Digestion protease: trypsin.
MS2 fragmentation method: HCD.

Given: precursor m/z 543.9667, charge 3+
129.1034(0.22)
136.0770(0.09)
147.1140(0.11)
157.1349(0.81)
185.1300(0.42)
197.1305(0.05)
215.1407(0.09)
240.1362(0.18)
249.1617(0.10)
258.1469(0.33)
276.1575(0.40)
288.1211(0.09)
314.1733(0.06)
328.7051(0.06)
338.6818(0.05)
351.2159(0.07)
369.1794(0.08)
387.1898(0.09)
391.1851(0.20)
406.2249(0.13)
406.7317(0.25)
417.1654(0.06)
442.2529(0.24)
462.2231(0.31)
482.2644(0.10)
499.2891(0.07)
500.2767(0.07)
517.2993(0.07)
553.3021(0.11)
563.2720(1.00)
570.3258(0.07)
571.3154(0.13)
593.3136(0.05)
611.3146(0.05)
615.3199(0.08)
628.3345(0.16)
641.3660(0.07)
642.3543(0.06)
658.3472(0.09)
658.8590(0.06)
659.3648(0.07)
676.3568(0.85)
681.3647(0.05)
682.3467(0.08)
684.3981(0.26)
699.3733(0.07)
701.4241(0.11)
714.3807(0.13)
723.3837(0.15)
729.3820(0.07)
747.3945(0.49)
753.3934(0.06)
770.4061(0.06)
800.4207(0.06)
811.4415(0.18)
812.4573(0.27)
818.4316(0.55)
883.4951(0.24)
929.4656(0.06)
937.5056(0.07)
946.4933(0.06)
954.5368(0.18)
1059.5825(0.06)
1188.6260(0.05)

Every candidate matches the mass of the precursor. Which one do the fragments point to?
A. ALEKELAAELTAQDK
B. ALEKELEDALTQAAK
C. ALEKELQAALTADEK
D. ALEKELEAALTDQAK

C.

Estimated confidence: 0.99
Peaks accounted for: 129.1034 = y(1)-H2O; 147.1140 = y(1); 157.1349 = a(2); 185.1300 = b(2); 197.1305 = int. LT-H2O; 215.1407 = int. LT; 258.1469 = y(2)-H2O; 276.1575 = y(2); 288.1211 = int. TAD; 314.1733 = b(3); 338.6818 = y(6) 2+; 369.1794 = int. EKE-H2O; 387.1898 = int. EKE; 391.1851 = y(3); 406.7317 = b(7) 2+; 417.1654 = int. TADE; 442.2529 = b(8) 2+; 462.2231 = y(4); 499.2891 = int. KELQ; 500.2767 = int. LEKE; 553.3021 = b(5)-H2O; 563.2720 = y(5); 571.3154 = b(5); 658.3472 = y(6)-H2O; 658.8590 = y(12) 2+; 659.3648 = y(12) 2+ isotope; 676.3568 = y(6); 684.3981 = b(6); 714.3807 = y(13)-H2O 2+; 723.3837 = y(13) 2+; 729.3820 = y(7)-H2O; 747.3945 = y(7); 800.4207 = y(8)-H2O; 812.4573 = b(7); 818.4316 = y(8); 883.4951 = b(8); 929.4656 = y(9)-NH3; 937.5056 = b(9)-NH3; 946.4933 = y(9); 954.5368 = b(9); 1059.5825 = y(10); 1188.6260 = y(11)